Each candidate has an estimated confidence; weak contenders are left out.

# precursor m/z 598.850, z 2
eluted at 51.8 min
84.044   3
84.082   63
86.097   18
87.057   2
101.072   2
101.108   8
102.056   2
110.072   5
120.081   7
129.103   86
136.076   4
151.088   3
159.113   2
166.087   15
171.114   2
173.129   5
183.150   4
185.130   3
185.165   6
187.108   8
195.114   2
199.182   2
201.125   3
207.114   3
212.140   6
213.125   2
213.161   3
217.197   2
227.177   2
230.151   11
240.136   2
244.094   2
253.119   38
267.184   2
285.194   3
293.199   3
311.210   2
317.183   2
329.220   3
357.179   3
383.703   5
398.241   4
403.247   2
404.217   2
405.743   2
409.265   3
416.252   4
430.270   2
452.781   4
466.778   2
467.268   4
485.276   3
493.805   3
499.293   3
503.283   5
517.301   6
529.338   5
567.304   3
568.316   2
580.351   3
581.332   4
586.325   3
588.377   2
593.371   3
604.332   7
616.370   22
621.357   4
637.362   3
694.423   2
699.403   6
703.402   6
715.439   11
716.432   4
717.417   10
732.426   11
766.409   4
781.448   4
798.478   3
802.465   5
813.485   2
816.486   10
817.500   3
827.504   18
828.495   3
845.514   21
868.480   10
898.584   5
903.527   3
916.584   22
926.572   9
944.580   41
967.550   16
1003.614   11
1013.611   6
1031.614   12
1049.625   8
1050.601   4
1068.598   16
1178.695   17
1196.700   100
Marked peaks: y1 +F (166.087), y2 +S (253.119), y5 +KLV (593.371), y7 +ST (781.448), y8 +S (868.480), y9 +V (967.550), y10 +T (1068.598), b2 +KT (230.151), b3 +V (329.220), b4 +S (416.252), b5 +S (503.283), b6 +T (604.332), b7 +K (732.426), b8 +L (845.514), b9 +V (944.580), b10 +S (1031.614), b2-H2O (212.140), b2-NH3 (213.125), b3-H2O (311.210), b4-H2O (398.241), b5-H2O (485.276), b6-H2O (586.325), b8-H2O (827.504), b9-H2O (926.572), b10-H2O (1013.611), a1 (101.108), a9 (916.584), a10 (1003.614), prec (1196.700), internal-STK (317.183), internal-SSTK (404.217), internal-STKL (430.270), imm(K-NH3) (84.082), imm(L/I) (86.097), imm(F) (120.081)
Suggested sequence: KTVSSTKLVSF - 99%
Elemental formula: C54H93N13O17 | Monoisotopic mass: 1195.6812 Da | Share of listed intensity explained: 59% | Cleavages seen: 10 of 10 | Source protein: Cation-independent mannose-6-phosphate receptor (IGF2R, P11717) | Location: 2470-2480 | Species: Homo sapiens | Precursor neutral mass: 1195.685 Da

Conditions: The biological source of the sample is Homo sapiens. Conditions of this sample: extract: MHC class I immunoprecipitated peptides. Protease treatment was omitted before the peptides were measured. MS used: orbitrap.